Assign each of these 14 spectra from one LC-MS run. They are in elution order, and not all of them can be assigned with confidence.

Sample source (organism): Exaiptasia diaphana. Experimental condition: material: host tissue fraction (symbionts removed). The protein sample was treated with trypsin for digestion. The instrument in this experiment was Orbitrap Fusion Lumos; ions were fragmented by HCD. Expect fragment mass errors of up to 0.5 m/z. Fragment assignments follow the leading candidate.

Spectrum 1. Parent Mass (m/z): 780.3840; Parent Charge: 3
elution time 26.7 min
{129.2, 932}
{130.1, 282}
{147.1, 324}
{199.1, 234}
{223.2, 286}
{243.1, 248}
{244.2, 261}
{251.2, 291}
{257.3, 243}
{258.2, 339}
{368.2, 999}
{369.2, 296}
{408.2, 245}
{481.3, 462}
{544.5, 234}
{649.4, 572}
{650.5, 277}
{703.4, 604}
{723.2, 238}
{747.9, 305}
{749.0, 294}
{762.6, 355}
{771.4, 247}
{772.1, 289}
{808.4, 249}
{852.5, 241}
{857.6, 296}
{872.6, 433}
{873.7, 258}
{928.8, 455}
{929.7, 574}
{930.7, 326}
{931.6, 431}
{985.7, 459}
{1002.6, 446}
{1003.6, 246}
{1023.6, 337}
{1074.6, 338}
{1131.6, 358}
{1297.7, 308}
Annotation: 147.1 (y(1) +K) | 1297.7 (y(11)) | 649.4 (y(11)++) | 872.6 (y(15)++) | 928.8 (y(16)++ +L) | 985.7 (y(17)++ +L) | 703.4 (y(18)+++ +H) | 368.2 (b(3) +TEH) | 481.3 (b(4) +L) | 723.2 (b(6) +LE) | 129.2 (y(1)-H2O) | 257.3 (y(2)-H2O) | 369.2 (b(3) isotope)
Peptide matches:
#1 TEHLLETSEPSPDRDNLQQK as its M+2 isotope | 90%
Taxon: Exaiptasia diaphana; Measured neutral mass: 2338.130 Da (M+2 peak)

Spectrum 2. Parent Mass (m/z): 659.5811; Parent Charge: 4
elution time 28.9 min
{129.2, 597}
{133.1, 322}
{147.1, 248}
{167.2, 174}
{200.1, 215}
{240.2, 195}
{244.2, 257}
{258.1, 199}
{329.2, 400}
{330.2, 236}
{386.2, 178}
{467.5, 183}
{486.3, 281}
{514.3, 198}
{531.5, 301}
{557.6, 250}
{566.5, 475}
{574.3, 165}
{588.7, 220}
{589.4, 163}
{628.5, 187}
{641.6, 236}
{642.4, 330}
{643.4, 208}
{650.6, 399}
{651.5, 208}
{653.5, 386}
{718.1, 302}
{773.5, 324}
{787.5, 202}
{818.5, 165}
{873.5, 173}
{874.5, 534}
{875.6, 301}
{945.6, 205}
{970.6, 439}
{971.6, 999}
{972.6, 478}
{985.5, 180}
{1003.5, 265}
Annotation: 147.1 (y(1) +K) | 531.5 (y(4) +QQQ) | 773.5 (y(6) +IE) | 874.5 (y(7) +T) | 787.5 (y(13)++) | 653.5 (b(11)++) | 718.1 (b(12)++ +E) | 129.2 (y(1)-H2O) | 258.1 (y(2)-NH3) | 386.2 (y(3)-NH3) | 514.3 (y(4)-NH3) | 985.5 (y(8)-NH3) | 167.2 (a(1)) | 875.6 (y(7) isotope)
Peptide matches:
#1 H(cam)KIAQVEAQNEEAQQTIEQQQK | 20%
#2 (cam)-HKIAQVEAQNEEAQQTIEQQQK | 10%
Measured neutral mass: 2634.295 Da

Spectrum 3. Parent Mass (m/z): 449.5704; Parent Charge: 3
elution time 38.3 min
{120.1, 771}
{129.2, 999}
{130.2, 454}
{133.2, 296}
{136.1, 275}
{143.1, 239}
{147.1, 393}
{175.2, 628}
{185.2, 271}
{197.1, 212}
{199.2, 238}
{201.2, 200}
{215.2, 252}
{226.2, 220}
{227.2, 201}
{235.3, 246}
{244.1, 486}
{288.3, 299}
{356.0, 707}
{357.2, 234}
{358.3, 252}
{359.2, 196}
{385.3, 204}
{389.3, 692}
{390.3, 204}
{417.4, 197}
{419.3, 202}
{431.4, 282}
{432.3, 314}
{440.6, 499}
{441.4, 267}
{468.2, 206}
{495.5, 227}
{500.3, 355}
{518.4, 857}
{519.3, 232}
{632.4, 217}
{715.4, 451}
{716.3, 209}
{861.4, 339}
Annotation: 175.2 (y(1) +R) | 288.3 (y(2) +L) | 389.3 (y(3) +T) | 518.4 (y(4) +E) | 861.4 (y(7) +DDI) | 431.4 (y(7)++) | 495.5 (y(8)++ +K) | 244.1 (b(2) +DQ) | 715.4 (b(6)) | 358.3 (b(6)++) | 500.3 (y(4)-H2O) | 226.2 (b(2)-H2O) | 468.2 (b(4)-NH3) | 390.3 (y(3) isotope) | 519.3 (y(4) isotope) | 716.3 (b(6) isotope)
Peptide matches:
#1 DQLKDDIETLR as its M+1 isotope | 99%
Taxon: Exaiptasia diaphana; Measured neutral mass: 1345.689 Da (M+1 peak)

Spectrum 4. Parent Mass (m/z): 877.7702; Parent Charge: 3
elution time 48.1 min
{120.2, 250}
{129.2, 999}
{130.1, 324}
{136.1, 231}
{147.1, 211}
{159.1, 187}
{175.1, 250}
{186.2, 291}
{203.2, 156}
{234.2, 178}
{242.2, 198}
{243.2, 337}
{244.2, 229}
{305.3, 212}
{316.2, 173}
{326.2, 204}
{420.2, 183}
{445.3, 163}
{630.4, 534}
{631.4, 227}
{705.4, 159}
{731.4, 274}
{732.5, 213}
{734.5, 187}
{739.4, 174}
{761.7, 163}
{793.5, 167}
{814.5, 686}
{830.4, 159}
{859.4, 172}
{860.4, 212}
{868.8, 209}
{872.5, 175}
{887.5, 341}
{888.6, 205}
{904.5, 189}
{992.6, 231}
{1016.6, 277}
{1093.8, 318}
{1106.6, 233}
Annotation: 147.1 (y(1) +K) | 234.2 (y(2) +S) | 305.3 (y(3) +A) | 420.2 (y(4) +D) | 630.4 (y(6) +PI) | 731.4 (y(7) +T) | 830.4 (y(8) +V) | 887.5 (y(9) +G) | 1016.6 (y(10) +E) | 761.7 (y(14)++) | 1093.8 (y(20)++) | 203.2 (b(2) +TT) | 159.1 (b(4)++ +GG) | 445.3 (b(5) +K) | 734.5 (b(14)++) | 872.5 (b(16)++ +FE) | 129.2 (y(1)-H2O) | 242.2 (b(3)-H2O) | 175.1 (a(2)) | 120.2 (Imm-F) | 631.4 (y(6) isotope) | 888.6 (y(9) isotope)
Peptide matches:
#1 TTGGKPFAFSDKETFEGVTPIDASK as its M+1 isotope | 99%
Measured neutral mass: 2630.289 Da (M+1 peak)

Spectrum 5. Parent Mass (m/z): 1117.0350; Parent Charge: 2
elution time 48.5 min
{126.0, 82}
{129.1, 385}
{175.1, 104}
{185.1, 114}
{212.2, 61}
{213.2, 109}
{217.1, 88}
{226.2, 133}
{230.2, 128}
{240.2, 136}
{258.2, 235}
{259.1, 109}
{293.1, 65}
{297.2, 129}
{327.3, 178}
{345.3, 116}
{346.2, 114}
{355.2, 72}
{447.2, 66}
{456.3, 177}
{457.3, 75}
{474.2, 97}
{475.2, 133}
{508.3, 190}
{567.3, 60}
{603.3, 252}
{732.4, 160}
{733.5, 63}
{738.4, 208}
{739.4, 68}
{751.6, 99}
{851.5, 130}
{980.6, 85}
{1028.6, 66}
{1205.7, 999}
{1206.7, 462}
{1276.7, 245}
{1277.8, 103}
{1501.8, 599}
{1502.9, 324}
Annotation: 175.1 (y(1) +R) | 508.3 (y(4) +GYI) | 738.4 (y(6) +TE) | 851.5 (y(7) +I) | 980.6 (y(8) +E) | 1205.7 (y(10) +PQ) | 1276.7 (y(11) +A) | 1501.8 (y(13) +PQ) | 751.6 (y(13)++) | 258.2 (b(2) +(cam)-VT) | 345.3 (b(3) +S) | 474.2 (b(4) +E) | 603.3 (b(5) +E) | 732.4 (b(6) +E) | 1028.6 (b(9) +PQA) | 240.2 (b(2)-H2O) | 327.3 (b(3)-H2O) | 456.3 (b(4)-H2O) | 129.1 (a(1)) | 230.2 (a(2)) | 733.5 (b(6) isotope) | 739.4 (y(6) isotope) | 1206.7 (y(10) isotope) | 1277.8 (y(11) isotope) | 1502.9 (y(13) isotope)
Peptide matches:
#1 (cam)-VTSEEEPQAPQEITEGYIR | 75%
Measured neutral mass: 2232.055 Da

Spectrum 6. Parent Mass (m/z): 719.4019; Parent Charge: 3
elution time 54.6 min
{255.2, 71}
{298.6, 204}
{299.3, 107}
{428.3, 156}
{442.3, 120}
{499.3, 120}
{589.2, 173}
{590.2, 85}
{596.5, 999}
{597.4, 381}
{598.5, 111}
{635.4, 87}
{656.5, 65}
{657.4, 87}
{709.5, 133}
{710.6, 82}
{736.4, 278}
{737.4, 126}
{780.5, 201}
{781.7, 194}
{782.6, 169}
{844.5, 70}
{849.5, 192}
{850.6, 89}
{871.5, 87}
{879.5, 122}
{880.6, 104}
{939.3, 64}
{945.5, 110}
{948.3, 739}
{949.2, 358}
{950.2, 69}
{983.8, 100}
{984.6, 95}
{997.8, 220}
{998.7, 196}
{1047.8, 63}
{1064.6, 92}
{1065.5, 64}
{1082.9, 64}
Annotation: 428.3 (y(4)) | 656.5 (y(6) +VE) | 844.5 (y(8) +ST) | 945.5 (y(9) +T) | 299.3 (b(2) +(cam)-KI) | 657.4 (b(6)) | 871.5 (b(8) +TL) | 849.5 (y(16)-H2O++)
Peptide matches:
#1 (cam)-KIAADTTLLQVTSTVEPVGR | 35%
Measured neutral mass: 2155.184 Da

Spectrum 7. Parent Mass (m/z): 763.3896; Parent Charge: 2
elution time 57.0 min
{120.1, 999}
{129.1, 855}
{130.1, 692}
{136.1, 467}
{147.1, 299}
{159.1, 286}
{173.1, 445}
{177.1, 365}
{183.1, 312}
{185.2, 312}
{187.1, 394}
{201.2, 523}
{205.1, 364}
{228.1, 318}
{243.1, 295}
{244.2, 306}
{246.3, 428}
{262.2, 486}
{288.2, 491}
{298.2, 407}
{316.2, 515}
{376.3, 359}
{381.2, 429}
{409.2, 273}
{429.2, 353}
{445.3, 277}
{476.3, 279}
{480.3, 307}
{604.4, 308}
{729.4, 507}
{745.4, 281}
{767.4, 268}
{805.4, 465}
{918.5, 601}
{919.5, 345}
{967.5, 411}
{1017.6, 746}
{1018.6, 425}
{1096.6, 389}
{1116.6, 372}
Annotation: 147.1 (y(1) +K) | 246.3 (y(2) +V) | 476.3 (y(4) +DD) | 604.4 (y(5) +Q) | 805.4 (y(7) +NS) | 918.5 (y(8) +L) | 1017.6 (y(9) +V) | 1116.6 (y(10) +V) | 205.1 (b(2) +GF) | 262.2 (b(3) +G) | 409.2 (b(4) +F) | 129.1 (y(1)-H2O) | 228.1 (y(2)-H2O) | 187.1 (b(2)-H2O) | 244.2 (b(3)-H2O) | 177.1 (a(2)) | 381.2 (a(4)) | 480.3 (a(5)) | 120.1 (Imm-F) | 919.5 (y(8) isotope) | 1018.6 (y(9) isotope)
Peptide matches:
#1 GFGFVVLNSQDDVK as its M+1 isotope | 99%
Taxon: Exaiptasia diaphana; Measured neutral mass: 1524.765 Da (M+1 peak)

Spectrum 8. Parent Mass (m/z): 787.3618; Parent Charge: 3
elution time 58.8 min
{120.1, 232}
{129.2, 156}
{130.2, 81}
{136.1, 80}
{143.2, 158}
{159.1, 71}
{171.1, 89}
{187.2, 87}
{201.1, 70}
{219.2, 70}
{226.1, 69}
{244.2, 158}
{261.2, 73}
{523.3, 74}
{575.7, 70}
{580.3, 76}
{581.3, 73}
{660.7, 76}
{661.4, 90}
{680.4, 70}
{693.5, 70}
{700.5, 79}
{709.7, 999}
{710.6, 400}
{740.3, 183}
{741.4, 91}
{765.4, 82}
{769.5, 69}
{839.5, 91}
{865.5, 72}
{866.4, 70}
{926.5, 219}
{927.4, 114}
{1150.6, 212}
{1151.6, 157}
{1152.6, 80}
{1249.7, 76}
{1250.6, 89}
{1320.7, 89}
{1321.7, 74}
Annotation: 261.2 (y(2) +NK) | 523.3 (y(4) +FD) | 740.3 (y(6) +GC(cam)) | 839.5 (y(7) +V) | 926.5 (y(8) +S) | 1320.7 (b(12)) | 660.7 (b(12)++) | 129.2 (y(1)-H2O) | 244.2 (y(2)-NH3) | 1150.6 (y(10)-H2O) | 120.1 (Imm-F) | 741.4 (y(6) isotope) | 927.4 (y(8) isotope) | 1151.6 (y(10)-H2O isotope) | 1321.7 (b(12) isotope)
Peptide matches:
#1 LKDFGLDDTGEEISVGC(cam)FDNK as its M+1 isotope | 90%
Taxon: Exaiptasia diaphana; Measured neutral mass: 2359.064 Da (M+1 peak)

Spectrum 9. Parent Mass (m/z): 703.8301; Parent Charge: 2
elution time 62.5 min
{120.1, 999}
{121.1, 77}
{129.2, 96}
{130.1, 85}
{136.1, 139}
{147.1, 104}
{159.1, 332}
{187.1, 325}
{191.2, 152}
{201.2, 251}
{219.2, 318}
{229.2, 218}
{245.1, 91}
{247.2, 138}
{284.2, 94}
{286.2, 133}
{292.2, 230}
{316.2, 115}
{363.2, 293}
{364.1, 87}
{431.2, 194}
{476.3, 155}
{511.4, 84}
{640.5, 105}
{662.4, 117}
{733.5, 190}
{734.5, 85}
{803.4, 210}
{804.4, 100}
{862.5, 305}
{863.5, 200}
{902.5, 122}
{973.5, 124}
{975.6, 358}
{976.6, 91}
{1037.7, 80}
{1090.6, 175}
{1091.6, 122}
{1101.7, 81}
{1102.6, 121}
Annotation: 147.1 (y(1) +K) | 363.2 (y(3) +SE) | 476.3 (y(4) +I) | 662.4 (y(5) +W) | 733.5 (y(6) +A) | 862.5 (y(7) +E) | 975.6 (y(8) +I) | 1090.6 (y(9) +D) | 187.1 (b(2) +DA) | 316.2 (b(3) +E) | 431.2 (b(4) +D) | 129.2 (y(1)-H2O) | 364.1 (y(3) isotope) | 734.5 (y(6) isotope) | 863.5 (y(7) isotope) | 976.6 (y(8) isotope) | 1091.6 (y(9) isotope)
Peptide matches:
#1 DAEDIEAWISEK as its M+1 isotope | 99%
Taxon: Exaiptasia diaphana; Measured neutral mass: 1405.646 Da (M+1 peak)

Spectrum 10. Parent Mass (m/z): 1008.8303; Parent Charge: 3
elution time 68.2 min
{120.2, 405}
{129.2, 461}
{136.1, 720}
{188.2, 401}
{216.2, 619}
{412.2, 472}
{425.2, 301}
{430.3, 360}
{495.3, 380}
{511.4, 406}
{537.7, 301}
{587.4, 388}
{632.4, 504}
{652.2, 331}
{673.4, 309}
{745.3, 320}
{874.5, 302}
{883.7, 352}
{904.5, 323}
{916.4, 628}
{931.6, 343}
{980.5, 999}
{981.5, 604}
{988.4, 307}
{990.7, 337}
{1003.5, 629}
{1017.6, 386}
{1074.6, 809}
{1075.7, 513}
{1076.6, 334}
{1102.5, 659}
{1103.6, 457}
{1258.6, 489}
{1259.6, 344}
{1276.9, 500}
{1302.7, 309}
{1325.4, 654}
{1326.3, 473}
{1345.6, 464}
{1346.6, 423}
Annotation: 495.3 (y(4)) | 632.4 (y(5) +H) | 745.3 (y(6) +L) | 874.5 (y(7) +E) | 1003.5 (y(8) +E) | 1102.5 (y(9) +V) | 1258.6 (y(11) +GV) | 1345.6 (y(12) +S) | 673.4 (y(12)++) | 1276.9 (y(24)++) | 1325.4 (y(25)++ +P) | 916.4 (y(26)+++ +P) | 883.7 (b(18)++) | 129.2 (y(1)-H2O) | 136.1 (Imm-Y) | 1103.6 (y(9) isotope) | 1259.6 (y(11) isotope) | 1346.6 (y(12) isotope)
Peptide matches:
#1 GGYPPPPGESEILGVEVSGVVEELHSTC(cam)K as its M+1 isotope | 90%
Taxon: Exaiptasia diaphana; Measured neutral mass: 3023.469 Da (M+1 peak)

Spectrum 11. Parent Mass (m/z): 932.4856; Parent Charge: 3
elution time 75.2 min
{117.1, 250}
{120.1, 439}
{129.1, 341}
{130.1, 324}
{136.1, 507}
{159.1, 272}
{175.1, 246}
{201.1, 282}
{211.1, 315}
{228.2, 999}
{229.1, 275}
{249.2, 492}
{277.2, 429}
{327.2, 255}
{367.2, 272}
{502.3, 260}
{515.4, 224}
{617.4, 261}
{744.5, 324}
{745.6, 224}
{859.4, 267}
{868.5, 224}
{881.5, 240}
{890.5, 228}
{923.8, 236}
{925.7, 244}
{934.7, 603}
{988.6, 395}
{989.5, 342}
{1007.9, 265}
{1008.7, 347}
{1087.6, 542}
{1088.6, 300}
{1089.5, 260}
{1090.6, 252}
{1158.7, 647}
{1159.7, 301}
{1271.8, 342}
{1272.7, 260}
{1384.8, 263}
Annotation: 175.1 (y(1) +R) | 515.4 (y(4) +IVK) | 744.5 (y(6) +ND) | 859.4 (y(7) +D) | 988.6 (y(8) +E) | 1087.6 (y(9) +V) | 1158.7 (y(10) +A) | 1271.8 (y(11) +L) | 1384.8 (y(12) +L) | 934.7 (y(17)++) | 1007.9 (y(18)++ +F) | 277.2 (b(2) +YL) | 925.7 (y(17)-H2O++) | 249.2 (a(2)) | 120.1 (Imm-F) | 136.1 (Imm-Y) | 1088.6 (y(9) isotope) | 1159.7 (y(10) isotope) | 1272.7 (y(11) isotope)
Peptide matches:
#1 YLANNGFFPDATVLLAVEDNDIVKR as its M+1 isotope | 95%
Taxon: Exaiptasia diaphana; Measured neutral mass: 2794.435 Da (M+1 peak)

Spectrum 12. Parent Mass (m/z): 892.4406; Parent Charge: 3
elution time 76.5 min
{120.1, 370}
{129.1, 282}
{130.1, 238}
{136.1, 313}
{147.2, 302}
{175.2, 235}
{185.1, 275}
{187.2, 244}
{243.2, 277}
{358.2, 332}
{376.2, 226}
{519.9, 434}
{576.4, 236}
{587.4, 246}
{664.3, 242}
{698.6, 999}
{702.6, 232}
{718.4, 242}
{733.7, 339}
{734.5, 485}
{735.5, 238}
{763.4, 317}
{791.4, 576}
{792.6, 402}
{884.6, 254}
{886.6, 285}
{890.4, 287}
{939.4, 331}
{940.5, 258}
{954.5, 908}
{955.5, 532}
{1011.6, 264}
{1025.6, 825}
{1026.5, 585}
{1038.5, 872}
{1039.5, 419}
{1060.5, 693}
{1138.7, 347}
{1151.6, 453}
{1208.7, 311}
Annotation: 147.2 (y(1) +K) | 587.4 (y(5)) | 734.5 (y(6) +F) | 791.4 (y(7) +G) | 954.5 (y(8) +Y) | 1025.6 (y(9) +A) | 1138.7 (y(10) +I) | 187.2 (b(2) +AD) | 664.3 (b(6)) | 939.4 (b(8) +C(cam)D) | 1038.5 (b(9) +V) | 519.9 (b(9)++) | 1151.6 (b(10) +I) | 733.7 (b(13)++ +EDA) | 129.1 (y(1)-H2O) | 576.4 (b(10)++ or b(5)-NH3) | 698.6 (y(13)++ or b(12)++) | 886.6 (precursor-H2O+++) | 120.1 (Imm-F) | 136.1 (Imm-Y) | 735.5 (y(6) isotope) | 955.5 (y(8) isotope) | 1026.5 (y(9) isotope) | 1039.5 (b(9) isotope)
Peptide matches:
#1 ADVIH(cam)AC(cam)DVIEDAAIAYGFNNIVK | 65%
Measured neutral mass: 2674.300 Da

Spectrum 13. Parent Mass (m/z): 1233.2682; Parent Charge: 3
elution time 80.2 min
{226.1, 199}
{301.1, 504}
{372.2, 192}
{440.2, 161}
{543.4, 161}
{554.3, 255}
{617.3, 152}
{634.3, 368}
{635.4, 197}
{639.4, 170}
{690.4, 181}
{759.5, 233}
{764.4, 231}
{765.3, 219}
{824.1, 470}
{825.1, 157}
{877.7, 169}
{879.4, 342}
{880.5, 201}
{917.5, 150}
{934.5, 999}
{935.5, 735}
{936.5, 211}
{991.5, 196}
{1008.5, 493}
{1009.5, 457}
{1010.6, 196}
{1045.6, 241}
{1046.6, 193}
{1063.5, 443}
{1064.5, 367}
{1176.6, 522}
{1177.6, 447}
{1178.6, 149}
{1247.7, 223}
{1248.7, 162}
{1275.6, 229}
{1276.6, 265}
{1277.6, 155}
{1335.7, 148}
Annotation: 301.1 (y(3) +PGK) | 543.4 (y(5) +NQ) | 690.4 (y(6) +F) | 934.5 (y(8) +PF) | 1063.5 (y(9) +E) | 1176.6 (y(10) +I) | 1247.7 (y(11) +A) | 554.3 (b(5)) | 764.4 (b(7) +PI) | 879.4 (b(8) +D) | 1008.5 (b(9) +E) | 1275.6 (b(12) +PAV) | 759.5 (b(14)++ +NQ) | 824.1 (b(15)++ +E) | 917.5 (y(8)-NH3) | 1045.6 (y(9)-H2O) | 634.3 (b(6)-NH3) | 991.5 (b(9)-NH3) | 440.2 (b(4) or b(8)++) | 635.4 (b(6)-NH3 isotope) | 935.5 (y(8) isotope) | 1046.6 (y(9)-H2O isotope) | 1064.5 (y(9) isotope) | 1177.6 (y(10) isotope) | 1248.7 (y(11) isotope)
Peptide matches:
#1 C(pyrocam)APKNPIDEPAVNQELVYGVDASAIEPFFNQPGK | 35%
Measured neutral mass: 3696.783 Da

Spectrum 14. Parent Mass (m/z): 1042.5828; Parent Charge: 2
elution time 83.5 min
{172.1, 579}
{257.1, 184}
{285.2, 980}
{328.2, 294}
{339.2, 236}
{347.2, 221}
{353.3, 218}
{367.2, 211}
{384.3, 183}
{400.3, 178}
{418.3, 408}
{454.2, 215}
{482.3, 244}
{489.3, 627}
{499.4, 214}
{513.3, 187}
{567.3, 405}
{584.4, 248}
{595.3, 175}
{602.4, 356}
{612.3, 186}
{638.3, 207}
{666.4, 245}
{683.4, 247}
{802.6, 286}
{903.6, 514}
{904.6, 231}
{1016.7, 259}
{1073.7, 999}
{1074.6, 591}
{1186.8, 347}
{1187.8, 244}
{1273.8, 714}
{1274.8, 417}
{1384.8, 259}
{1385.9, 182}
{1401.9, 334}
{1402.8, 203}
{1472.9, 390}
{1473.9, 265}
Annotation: 347.2 (y(3) +AEK) | 418.3 (y(4) +A) | 489.3 (y(5) +A) | 602.4 (y(6) +I) | 802.6 (y(8) +SL) | 903.6 (y(9) +T) | 1016.7 (y(10) +L) | 1073.7 (y(11) +G) | 1186.8 (y(12) +L) | 1273.8 (y(13) +S) | 1401.9 (y(14) +Q) | 1472.9 (y(15) +A) | 172.1 (b(2) +GN) | 285.2 (b(3) +L) | 384.3 (b(4) +V) | 499.4 (b(5) +D) | 612.3 (b(6) +L) | 683.4 (b(7) +A) | 400.3 (y(4)-H2O) | 1384.8 (y(14)-NH3) | 367.2 (b(4)-NH3) | 482.3 (b(5)-NH3) | 595.3 (b(6)-NH3) | 666.4 (b(7)-NH3) | 257.1 (a(3)) | 584.4 (a(6) or y(6)-H2O) | 904.6 (y(9) isotope) | 1074.6 (y(11) isotope) | 1187.8 (y(12) isotope) | 1274.8 (y(13) isotope) | 1385.9 (y(14)-NH3 isotope) | 1402.8 (y(14) isotope) | 1473.9 (y(15) isotope)
Peptide matches:
#1 GNLVDLAQSLGLTSLIAAAEK | 99%
Taxon: Exaiptasia diaphana; Measured neutral mass: 2083.151 Da